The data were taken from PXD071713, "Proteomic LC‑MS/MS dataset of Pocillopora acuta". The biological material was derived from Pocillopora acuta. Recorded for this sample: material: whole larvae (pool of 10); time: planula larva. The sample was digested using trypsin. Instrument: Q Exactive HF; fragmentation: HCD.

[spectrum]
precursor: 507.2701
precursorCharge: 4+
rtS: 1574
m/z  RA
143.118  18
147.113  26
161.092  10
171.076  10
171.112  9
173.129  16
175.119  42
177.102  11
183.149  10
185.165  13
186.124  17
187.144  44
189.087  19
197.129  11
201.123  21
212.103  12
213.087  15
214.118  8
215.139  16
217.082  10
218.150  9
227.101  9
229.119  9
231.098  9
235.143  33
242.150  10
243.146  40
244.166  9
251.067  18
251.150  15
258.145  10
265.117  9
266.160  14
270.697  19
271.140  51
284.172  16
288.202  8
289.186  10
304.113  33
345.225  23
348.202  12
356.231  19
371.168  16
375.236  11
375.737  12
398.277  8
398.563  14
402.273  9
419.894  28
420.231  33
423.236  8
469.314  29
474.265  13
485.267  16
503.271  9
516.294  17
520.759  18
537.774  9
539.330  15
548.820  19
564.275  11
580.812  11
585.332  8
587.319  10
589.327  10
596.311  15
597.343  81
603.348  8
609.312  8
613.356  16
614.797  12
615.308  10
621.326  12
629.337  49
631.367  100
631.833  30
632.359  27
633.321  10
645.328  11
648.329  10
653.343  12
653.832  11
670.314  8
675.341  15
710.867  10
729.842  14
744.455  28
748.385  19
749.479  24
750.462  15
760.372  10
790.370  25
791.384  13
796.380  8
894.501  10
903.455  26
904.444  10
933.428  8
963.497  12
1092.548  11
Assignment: GIKGLVTETSHLDSNEGIR [99%]
Molecular formula: C85H144N26O31
Error: +1.1 ppm
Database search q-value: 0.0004
Source protein: Citrate synthase (pdam_00005771, A0A3M6UV35)
Explained peaks: 175.119 is y1; 288.202 is y2; 345.225 is y3; 474.265 is y4; 675.341 is y6; 790.370 is y7; 903.455 is y8; 520.759 is y9^2+; 564.275 is y10^2+; 614.797 is y11^2+; 729.842 is y13^2+; 171.112 is b2; 356.231 is b4; 469.314 is b5; 670.314 is y12-18^2+; 485.267 is b10-17^2+; 710.867 is b14-18^2+; 143.118 is a2